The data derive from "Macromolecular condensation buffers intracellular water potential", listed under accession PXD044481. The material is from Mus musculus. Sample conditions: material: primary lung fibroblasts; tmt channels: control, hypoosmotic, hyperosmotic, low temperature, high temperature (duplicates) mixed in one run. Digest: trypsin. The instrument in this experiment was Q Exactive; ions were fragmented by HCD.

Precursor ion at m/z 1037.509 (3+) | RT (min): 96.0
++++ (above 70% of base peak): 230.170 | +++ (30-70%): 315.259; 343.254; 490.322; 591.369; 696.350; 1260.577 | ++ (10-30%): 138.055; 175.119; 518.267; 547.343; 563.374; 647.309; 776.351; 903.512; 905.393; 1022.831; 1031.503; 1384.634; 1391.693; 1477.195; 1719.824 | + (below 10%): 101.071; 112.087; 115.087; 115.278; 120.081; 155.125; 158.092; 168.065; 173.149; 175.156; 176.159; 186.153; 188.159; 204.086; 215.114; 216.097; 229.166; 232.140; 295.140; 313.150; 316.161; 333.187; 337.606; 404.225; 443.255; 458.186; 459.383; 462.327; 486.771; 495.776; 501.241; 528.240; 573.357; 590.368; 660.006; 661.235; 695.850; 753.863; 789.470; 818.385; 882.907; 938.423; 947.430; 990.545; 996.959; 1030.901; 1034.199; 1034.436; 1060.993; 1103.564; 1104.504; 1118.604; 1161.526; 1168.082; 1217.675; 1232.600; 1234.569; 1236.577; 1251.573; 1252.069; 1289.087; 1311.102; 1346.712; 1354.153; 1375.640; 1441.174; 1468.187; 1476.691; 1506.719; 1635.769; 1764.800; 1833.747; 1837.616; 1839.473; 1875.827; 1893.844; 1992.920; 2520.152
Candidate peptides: {"[TMT6plex]-LFTPTNSQVEEEDK[TMT6plex]EEEENATGR": "99%"}
Elemental formula: C125[13C]8H210N32[15N]2O51
Explained intensity: 80%
Bonds covered: 21 of 22
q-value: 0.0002
Taxon: Mus musculus
Peak identities: Imm-Q 101.071, Imm-R-NH3 112.087, Imm-F 120.081, y1-NH3+ 158.092, y1+ 175.119, y2-NH3+ 215.114, TN internal 216.097, whole tag 230.170, y2+ 232.140, PTN-H2O internal 295.140, PTN internal 313.150, a1+ 315.259, y3-NH3+ 316.161, y3+ 333.187, b1+ 343.254, y4+ 404.225, a2+ 462.327, b2+ 490.322, y5-NH3+ 501.241, y5+ 518.267, PTNSQ internal 528.240, a3+ 563.374, b3-H2O+ 573.357, b3+ 591.369, y6+ 647.309, y10++ 696.350, y11++ 753.863, y7+ 776.351, b5+ 789.470, y12++ 818.385, y13++ 882.907, b6+ 903.512, y8+ 905.393, y14-H2O++ 938.423, y14++ 947.430, b7+ 990.545, y15++ 996.959, prec-H2O+++ 1031.503, y9+ 1034.436, y16++ 1060.993, b15++ 1103.564, y17++ 1104.504, b8+ 1118.604, y18++ 1161.526, b16++ 1168.082, b9+ 1217.675, b17++ 1232.600, y20-H2O++ 1251.573, y20-NH3++ 1252.069, y20++ 1260.577, y21++ 1311.102, b10+ 1346.712, b19++ 1354.153, y22-H2O++ 1375.640, y22++ 1384.634, y10+ 1391.693, y11+ 1506.719, y12+ 1635.769, b13+ 1719.824, y13+ 1764.800, y14-H2O+ 1875.827, y14+ 1893.844, y15+ 1992.920, y20+ 2520.152